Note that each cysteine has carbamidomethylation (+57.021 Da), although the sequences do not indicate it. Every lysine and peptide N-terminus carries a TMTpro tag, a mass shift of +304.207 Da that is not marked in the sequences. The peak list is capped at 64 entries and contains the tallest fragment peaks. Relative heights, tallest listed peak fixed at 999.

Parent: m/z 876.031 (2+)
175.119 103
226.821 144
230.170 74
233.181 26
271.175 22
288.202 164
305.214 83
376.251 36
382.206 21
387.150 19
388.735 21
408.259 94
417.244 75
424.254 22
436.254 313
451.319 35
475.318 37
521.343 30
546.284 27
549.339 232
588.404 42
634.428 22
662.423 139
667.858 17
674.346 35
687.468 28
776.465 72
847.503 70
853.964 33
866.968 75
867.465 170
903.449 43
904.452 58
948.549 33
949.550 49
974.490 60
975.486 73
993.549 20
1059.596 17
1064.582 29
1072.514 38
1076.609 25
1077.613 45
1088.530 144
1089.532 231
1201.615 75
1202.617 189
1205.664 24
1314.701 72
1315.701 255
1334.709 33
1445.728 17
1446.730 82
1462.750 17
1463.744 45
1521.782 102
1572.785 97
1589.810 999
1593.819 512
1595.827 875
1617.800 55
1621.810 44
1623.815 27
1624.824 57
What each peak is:
| m/z | ion |
|---|---|
| 451.319 | y1 |
| 993.549 | y7 |
| 1064.582 | y8 |
| 376.251 | b1 |
| 475.318 | b2 |
| 588.404 | b3 |
| 687.468 | b4 |
| 305.214 | intact tag |
Top candidate: AVLVAGGVEAEK
ID confidence: 90%
Elemental formula: C66[13C]14H137N15[15N]4O23
Calculated mass: 1750.0486 Da
Bond coverage: 6 of 11
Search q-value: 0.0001
Likely also present: MLINATQQEELR, 2+, precursor 875.48. Ions: y1 175.119, y2 288.202, y3 417.244, y4 546.284, b2 549.339, b3 662.423, y5 674.346, b4 776.465, b5 847.503, y7 903.449, b6 948.549, y8 974.490, b7 1076.609, y9 1088.530, y10 1201.615, y11 1314.701, b10 1462.750

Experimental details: Protease used: trypsin. What were the spectra measured on? Orbitrap Fusion Lumos.